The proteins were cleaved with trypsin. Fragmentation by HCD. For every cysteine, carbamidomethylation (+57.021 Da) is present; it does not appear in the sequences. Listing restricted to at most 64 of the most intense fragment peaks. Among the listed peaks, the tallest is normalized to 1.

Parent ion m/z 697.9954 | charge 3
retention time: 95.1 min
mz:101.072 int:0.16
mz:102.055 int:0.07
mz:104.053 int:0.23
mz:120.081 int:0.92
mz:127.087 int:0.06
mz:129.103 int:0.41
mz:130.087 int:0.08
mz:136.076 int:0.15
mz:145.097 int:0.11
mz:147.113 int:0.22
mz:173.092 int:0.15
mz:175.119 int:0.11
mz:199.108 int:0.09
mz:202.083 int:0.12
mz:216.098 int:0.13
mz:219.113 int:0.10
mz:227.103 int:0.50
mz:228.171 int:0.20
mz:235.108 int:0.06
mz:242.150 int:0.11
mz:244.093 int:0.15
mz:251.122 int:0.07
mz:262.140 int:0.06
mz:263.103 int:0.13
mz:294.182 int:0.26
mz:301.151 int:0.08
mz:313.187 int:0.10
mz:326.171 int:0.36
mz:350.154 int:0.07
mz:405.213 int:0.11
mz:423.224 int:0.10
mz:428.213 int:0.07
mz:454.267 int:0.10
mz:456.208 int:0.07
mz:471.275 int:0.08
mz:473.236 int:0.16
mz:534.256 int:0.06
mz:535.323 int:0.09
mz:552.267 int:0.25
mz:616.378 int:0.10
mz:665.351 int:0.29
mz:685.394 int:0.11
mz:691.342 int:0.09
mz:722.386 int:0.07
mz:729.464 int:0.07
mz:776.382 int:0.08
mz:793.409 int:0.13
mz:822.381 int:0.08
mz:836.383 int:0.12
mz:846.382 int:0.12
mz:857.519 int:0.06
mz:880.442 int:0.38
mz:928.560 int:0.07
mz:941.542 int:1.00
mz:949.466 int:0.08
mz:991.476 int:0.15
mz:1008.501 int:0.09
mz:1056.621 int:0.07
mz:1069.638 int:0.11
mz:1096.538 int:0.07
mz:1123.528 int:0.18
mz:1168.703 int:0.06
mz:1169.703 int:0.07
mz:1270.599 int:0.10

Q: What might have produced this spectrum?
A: ATSNVFAMFDQSQIQ(+0.98)EFK [firm]

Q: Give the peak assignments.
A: 101.072 -> imm(Q) | 102.055 -> imm(E) | 104.053 -> imm(M) | 120.081 -> imm(F) | 129.103 -> y1-H2O | 130.087 -> y1-NH3 | 145.097 -> a2 | 147.113 -> y1 | 173.092 -> b2 | 202.083 -> int(SN) | 216.098 -> int(QS) | 219.113 -> int(FA) | 235.108 -> int(FD-CO) | 242.150 -> int(QI) | 244.093 -> int(DQ) | 263.103 -> int(FD) | 294.182 -> y2 | 301.151 -> int(SNV) | 350.154 -> int(FAM) | 405.213 -> y3-H2O | 423.224 -> y3 | 456.208 -> b5-NH3 | 473.236 -> b5 | 534.256 -> y4-H2O | 552.267 -> y4 | 665.351 -> y5 | 691.342 -> b7 | 776.382 -> y6-NH3 | 793.409 -> y6 | 822.381 -> b8 | 880.442 -> y7 | 991.476 -> y8-NH3 | 1008.501 -> y8 | 1123.528 -> y9 | 1270.599 -> y10

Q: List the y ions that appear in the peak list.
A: y1, y2, y3, y4, y5, y6, y7, y8, y9 and y10.